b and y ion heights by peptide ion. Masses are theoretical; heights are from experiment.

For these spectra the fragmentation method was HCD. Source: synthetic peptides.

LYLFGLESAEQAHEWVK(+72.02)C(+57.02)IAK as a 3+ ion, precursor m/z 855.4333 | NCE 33
[147.113]=2139 "y1"
[218.150]=1801 "y2"
[277.155]=10000 "b2"
[331.234]=580 "y3"
[390.239]=1448 "b3"
[1014.496]=612 "y17++"
[1117.533]=1412 "b18++"
[1144.573]=4458 "y19++"
[1174.075]=584 "b19++"
[1322.663]=658 "b12"

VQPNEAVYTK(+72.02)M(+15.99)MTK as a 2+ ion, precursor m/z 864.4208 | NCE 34
[147.113]=4026 "y1"
[228.134]=4321 "b2"
[248.160]=910 "y2"
[379.201]=1350 "y3"
[439.230]=739 "b4"
[526.236]=2421 "y4"
[702.331]=786 "y11++"
[726.352]=2388 "y5"
[750.857]=2499 "y12++"
[827.400]=3579 "y6"
[990.463]=10000 "y7"
[1089.532]=4207 "y8"
[1160.569]=3049 "y9"
[1289.612]=2303 "y10"
[1403.655]=1941 "y11"
[1500.707]=4246 "y12"

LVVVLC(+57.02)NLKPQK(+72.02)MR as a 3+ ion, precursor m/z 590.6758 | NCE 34
[175.119]=1858 "y1"
[213.160]=3701 "b2"
[306.159]=209 "y2"
[312.228]=1459 "b3"
[366.197]=260 "y5++"
[411.297]=242 "b4"
[430.245]=189 "y6++"
[506.276]=334 "y3"
[543.808]=376 "y8++"
[634.334]=246 "y4"
[731.387]=10000 "y5"
[859.482]=2722 "y6"
[972.566]=1057 "y7"
[1086.609]=1650 "y8"

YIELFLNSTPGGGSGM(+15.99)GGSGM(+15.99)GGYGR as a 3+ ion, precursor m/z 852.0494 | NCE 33
[175.119]=1316 "y1"
[232.140]=2255 "y2"
[277.155]=5176 "b2"
[328.645]=149 "y6++"
[357.155]=188 "y7++"
[395.204]=792 "y3"
[400.671]=208 "y8++"
[406.197]=6416 "b3"
[452.225]=1039 "y4"
[457.693]=265 "y10++"
[509.247]=4448 "y5"
[519.281]=2379 "b4"
[531.211]=303 "y11++"
[559.721]=324 "y12++"
[656.282]=820 "y6"
[666.350]=2323 "b5"
[688.770]=338 "y16++"
[713.304]=2402 "y7"
[737.296]=10000 "y17++"
[779.434]=645 "b6"
[787.820]=620 "y18++"
[800.336]=1766 "y8"
[857.357]=1786 "y9"
[893.477]=222 "b7"
[914.378]=5835 "y10"
[980.509]=182 "b8"
[1061.414]=667 "y11"
[1081.556]=182 "b9"
[1118.435]=1186 "y12"
[1205.467]=504 "y13"
[1262.489]=393 "y14"
[1319.510]=329 "y15"
[1376.532]=881 "y16"
[1473.585]=1941 "y17"

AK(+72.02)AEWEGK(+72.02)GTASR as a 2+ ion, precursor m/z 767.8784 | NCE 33
[175.119]=2949 "y1"
[262.151]=660 "y2"
[272.160]=6475 "b2"
[333.188]=339 "y3"
[343.198]=2886 "b3"
[434.236]=429 "y4"
[472.240]=1057 "b4"
[491.257]=2448 "y5"
[532.262]=597 "y9++"
[658.320]=335 "b5"
[691.373]=522 "y6"
[748.395]=5059 "y7"
[787.362]=409 "b6"
[877.437]=4143 "y8"
[1063.517]=6948 "y9"
[1192.559]=4558 "y10"
[1263.596]=10000 "y11"

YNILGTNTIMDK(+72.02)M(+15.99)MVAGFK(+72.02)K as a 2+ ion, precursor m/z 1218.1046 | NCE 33
[147.113]=775 "y1"
[278.114]=10000 "b2"
[347.229]=1483 "y2"
[391.198]=3694 "b3"
[494.297]=585 "y3"
[551.319]=3125 "y4"
[622.356]=2090 "y5"
[721.424]=942 "y6"
[999.500]=543 "y8"
[1199.616]=660 "y9"
[1314.643]=649 "y10"
[1445.684]=1492 "y11"

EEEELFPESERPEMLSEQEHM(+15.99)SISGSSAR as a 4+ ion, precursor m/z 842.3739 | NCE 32
[175.119]=1578 "y1"
[246.156]=131 "y2"
[259.092]=7349 "b2"
[388.135]=1124 "b3"
[420.220]=268 "y4"
[456.216]=799 "y9++"
[477.242]=662 "y5"
[517.178]=1404 "b4"
[524.746]=1136 "y10++"
[564.274]=1560 "y6"
[589.266]=186 "y16+++"
[589.267]=186 "y11++"
[630.262]=432 "b5"
[632.281]=100 "y17+++"
[653.296]=557 "y12++"
[677.358]=374 "y7"
[759.679]=192 "y20+++"
[764.390]=1401 "y8"
[777.330]=686 "b6"
[788.690]=464 "y21+++"
[864.055]=10000 "y23+++"
[883.396]=770 "y16++"
[911.425]=1254 "y9"
[913.078]=6157 "y24+++"
[950.773]=2308 "y25+++"
[993.787]=1085 "y26+++"
[1036.801]=2037 "y27+++"
[1074.494]=219 "y19++"
[1177.527]=72 "y11"
[1295.579]=681 "y23++"
[1434.628]=46 "y13"

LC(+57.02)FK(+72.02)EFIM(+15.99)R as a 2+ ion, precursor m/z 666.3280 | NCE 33
[175.119]=4294 "y1"
[274.122]=298 "b2"
[322.154]=2229 "y2"
[435.238]=1962 "y3"
[456.236]=740 "y6++"
[505.754]=1891 "b7++"
[529.771]=1130 "y7++"
[582.307]=4417 "y4"
[711.349]=9595 "y5"
[750.349]=760 "b5"
[911.466]=7134 "y6"
[1058.534]=10000 "y7"